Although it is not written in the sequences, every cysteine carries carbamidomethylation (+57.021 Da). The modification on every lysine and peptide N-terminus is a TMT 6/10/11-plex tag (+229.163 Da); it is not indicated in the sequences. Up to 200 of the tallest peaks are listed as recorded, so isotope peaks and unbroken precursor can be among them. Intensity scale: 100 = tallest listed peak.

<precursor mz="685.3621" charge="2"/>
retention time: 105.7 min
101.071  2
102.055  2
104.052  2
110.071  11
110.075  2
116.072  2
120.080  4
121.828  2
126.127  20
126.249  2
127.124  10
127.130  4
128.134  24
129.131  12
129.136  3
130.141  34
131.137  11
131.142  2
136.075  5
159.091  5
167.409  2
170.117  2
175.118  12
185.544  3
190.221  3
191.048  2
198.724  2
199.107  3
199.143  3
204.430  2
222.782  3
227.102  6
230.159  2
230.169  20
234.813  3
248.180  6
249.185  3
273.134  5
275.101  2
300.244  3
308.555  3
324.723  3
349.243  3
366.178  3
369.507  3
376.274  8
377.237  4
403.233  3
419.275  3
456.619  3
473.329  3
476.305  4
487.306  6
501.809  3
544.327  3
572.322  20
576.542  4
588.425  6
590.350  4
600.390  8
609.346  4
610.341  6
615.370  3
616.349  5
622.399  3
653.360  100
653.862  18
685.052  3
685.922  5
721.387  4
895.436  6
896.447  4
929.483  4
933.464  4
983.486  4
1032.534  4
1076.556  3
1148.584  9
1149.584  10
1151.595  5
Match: FVNMM[+15.9949]EVVR
ID confidence: 85%
Runners-up: FVNM[+15.9949]MEVVR - 5%
Positional isomers that this scan does not fully resolve.
Calculated mass: 1368.7097 Da
Mass error: -0.0 ppm
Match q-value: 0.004
Protein match: Glutathione hydrolase (GGT1, A0ABI7Z0N0)
Position in protein: 334-342
Organism: Felis catus
Order not shown by the fragments: M5-V8
Peak annotations under the best match: 102.06 -> Imm-E; 104.05 -> Imm-M; 120.08 -> Imm-F; 126.13 -> reporter ion; 127.12 -> reporter ion; 127.13 -> reporter ion; 128.13 -> reporter ion; 129.13 -> reporter ion; 129.14 -> reporter ion; 130.14 -> reporter ion; 131.14 -> reporter ion; 131.14 -> reporter ion; 175.12 -> y1; 230.17 -> intact tag; 349.24 -> a1; 377.24 -> b1; 476.31 -> b2; 590.35 -> b3; 653.36 -> p-64(2+); 653.86 -> p-64(2+) M+1; 721.39 -> b4; 929.48 -> y8-64; 933.46 -> b6-64; 1032.53 -> b7-64

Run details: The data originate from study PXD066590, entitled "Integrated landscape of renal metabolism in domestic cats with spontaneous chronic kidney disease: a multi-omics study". This one is from Felis catus. Experimental condition: material: kidney medulla. Protease for the digest: trypsin. Recorded on Orbitrap Fusion Lumos.